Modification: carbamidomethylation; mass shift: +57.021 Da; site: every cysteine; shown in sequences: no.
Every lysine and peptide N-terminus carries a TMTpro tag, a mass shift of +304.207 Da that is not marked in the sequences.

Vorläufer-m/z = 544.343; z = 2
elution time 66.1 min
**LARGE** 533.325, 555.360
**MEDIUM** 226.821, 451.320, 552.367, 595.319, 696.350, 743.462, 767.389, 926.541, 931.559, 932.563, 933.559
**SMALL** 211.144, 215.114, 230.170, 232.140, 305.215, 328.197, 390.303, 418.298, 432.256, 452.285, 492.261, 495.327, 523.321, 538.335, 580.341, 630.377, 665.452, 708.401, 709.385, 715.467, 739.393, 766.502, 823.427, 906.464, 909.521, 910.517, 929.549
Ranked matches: {"LDPLIGR": 0.45, "IDPLIGR": 0.45}
The I/L forms fit the peaks equally well.
Observed mass: 1086.671 Da
Marked peaks, assuming the first: {"y2": 232.140, "y5": 555.360, "b1": 418.298, "b2": 533.325, "b3": 630.377, "b4": 743.462, "y2-NH3": 215.114, "y3-NH3": 328.197, "y5-NH3": 538.335, "a1": 390.303, "a4": 715.467, "internal-PL": 211.144, "tag ion": 305.215}
Another precursor seems to contribute: FAGENTIYGSIR/3 at m/z 544.63, with y4 432.256, b2 523.321, b3 580.341, y5 595.319, y6 708.401, b4 709.385, b5 823.427

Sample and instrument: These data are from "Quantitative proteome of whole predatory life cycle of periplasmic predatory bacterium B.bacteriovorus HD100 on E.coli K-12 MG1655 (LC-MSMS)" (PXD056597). In terms of species, the sample is from Bdellovibrio bacteriovorus HD100. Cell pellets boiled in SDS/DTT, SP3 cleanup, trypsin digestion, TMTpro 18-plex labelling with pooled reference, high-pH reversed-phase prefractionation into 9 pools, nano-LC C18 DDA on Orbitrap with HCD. Experimental condition: strain: HD100 and K-12 MG1655; material: cell pellet; genotype: wild type; medium: Ca/HEPES buffer. Protein cleavage by trypsin. For these measurements the instrument was Orbitrap Fusion Lumos.